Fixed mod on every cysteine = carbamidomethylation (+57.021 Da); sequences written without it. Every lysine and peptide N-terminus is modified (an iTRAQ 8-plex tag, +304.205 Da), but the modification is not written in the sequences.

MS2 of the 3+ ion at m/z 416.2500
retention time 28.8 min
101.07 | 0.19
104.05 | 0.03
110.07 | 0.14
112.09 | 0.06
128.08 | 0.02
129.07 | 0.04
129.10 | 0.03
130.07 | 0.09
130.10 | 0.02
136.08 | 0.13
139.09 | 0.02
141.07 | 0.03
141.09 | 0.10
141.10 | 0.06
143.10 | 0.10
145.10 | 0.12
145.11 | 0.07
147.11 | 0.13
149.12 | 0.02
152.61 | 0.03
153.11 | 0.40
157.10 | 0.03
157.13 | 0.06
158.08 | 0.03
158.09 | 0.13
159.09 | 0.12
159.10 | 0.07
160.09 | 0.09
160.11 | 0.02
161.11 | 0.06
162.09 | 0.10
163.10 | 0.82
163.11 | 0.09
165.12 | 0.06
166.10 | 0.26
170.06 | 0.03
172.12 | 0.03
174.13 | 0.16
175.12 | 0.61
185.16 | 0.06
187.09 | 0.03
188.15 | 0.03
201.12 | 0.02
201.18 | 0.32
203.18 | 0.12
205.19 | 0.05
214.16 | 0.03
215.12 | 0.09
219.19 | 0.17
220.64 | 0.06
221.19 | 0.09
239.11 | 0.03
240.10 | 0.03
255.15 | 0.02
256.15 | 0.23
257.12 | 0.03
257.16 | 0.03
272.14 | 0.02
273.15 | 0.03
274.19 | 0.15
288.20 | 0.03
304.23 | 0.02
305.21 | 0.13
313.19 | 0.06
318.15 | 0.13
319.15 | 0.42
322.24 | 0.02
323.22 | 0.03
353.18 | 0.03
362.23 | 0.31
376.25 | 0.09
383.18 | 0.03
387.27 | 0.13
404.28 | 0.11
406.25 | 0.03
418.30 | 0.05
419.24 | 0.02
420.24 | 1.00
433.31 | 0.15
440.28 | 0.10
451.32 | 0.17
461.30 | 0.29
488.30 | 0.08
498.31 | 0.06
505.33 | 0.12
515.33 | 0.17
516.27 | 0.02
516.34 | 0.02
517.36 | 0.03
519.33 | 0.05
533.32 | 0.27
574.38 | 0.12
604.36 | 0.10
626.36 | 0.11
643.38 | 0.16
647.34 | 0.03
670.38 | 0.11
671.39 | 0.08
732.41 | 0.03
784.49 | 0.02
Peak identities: 175.12 [y1 +R], 274.19 [y2 +V], 387.27 [y3 +L], 515.33 [y4 +Q], 643.38 [y5 +Q], 420.24 [b1 +D], 533.32 [b2 +L], 604.36 [b3 +A], 732.41 [b4 +Q], 158.09 [y1-NH3], 257.16 [y2-NH3], 498.31 [y4-NH3], 626.36 [y5-NH3], 505.33 [a2], 101.07 [Q immonium], 112.09 [R-NH3 immonium], 305.21 [tag ion]
Best match: DLAQQLVR
Match probability: 0.99
Modifications: only the fixed ones
Formula: C47[13C]7H95N16[15N]O16
Error: -5.3 ppm
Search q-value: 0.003
From protein: Arginine biosynthesis bifunctional protein ArgJ, mitochondrial (PCOR1329_LOCUS8792, A0ABN9Q8D0)
Stretches of unproven order: none

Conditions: Source organism: Prorocentrum donghaiense. Sample details: material: cells; medium: K medium in filtered seawater (30 psu); itraq mix: 19, 22, 25 and 28 °C, two biological replicates each. The protease here was trypsin. Instrument and fragmentation method: Q Exactive, HCD.